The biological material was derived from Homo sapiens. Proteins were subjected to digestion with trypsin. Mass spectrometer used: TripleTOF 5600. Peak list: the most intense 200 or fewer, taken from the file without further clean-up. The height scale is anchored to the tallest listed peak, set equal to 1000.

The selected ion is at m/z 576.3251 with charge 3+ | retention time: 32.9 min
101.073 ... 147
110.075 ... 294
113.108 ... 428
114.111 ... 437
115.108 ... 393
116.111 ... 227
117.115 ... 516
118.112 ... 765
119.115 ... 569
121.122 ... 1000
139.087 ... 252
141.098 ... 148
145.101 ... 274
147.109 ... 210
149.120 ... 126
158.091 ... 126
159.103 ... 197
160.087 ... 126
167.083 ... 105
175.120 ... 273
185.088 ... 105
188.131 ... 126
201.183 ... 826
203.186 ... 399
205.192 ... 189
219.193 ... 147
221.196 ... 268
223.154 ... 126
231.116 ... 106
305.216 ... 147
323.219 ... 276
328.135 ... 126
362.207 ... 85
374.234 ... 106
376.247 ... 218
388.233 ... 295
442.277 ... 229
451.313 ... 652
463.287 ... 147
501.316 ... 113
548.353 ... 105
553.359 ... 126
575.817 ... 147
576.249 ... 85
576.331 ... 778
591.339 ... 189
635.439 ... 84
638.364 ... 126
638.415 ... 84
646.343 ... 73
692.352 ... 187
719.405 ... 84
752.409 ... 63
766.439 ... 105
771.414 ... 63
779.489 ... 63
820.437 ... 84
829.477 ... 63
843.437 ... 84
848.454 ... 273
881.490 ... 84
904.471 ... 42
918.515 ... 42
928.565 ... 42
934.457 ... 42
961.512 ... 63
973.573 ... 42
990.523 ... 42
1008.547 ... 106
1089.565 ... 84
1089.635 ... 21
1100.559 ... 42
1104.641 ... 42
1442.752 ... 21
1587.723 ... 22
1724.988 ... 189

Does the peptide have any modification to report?
Yes. To be listed: an iTRAQ 8-plex tag on the N-terminus.

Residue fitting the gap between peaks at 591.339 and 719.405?
The residue matching the gap of 128.066 is glutamine (Q), residue mass 128.059.

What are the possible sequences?
[iTRAQ8plex]-ASQQEIQHIVNR
P(correct): 0.99

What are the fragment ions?
m/z 101.073: imm(Q)
m/z 110.075: imm(H)
m/z 113.108: reporter ion
m/z 114.111: reporter ion
m/z 115.108: reporter ion
m/z 116.111: reporter ion
m/z 117.115: reporter ion
m/z 118.112: reporter ion
m/z 119.115: reporter ion
m/z 121.122: reporter ion
m/z 158.091: y1-NH3
m/z 175.120: y1
m/z 305.216: intact tag
m/z 376.247: b1
m/z 388.233: y3
m/z 463.287: b2
m/z 501.316: y4
m/z 591.339: b3
m/z 638.364: y5
m/z 719.405: b4
m/z 766.439: y6
m/z 848.454: b5
m/z 961.512: b6
m/z 1008.547: y8
m/z 1089.565: b7

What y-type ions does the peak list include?
y1, y3, y4, y5, y6 and y8.

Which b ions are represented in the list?
b1, b2, b3, b4, b5, b6 and b7.

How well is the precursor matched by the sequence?
From the calculated m/z, 576.3216, an error of +6.1 ppm follows.

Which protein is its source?
CCR4-NOT transcription complex subunit 1 (CNOT1, A5YKK6), residues 27 to 38.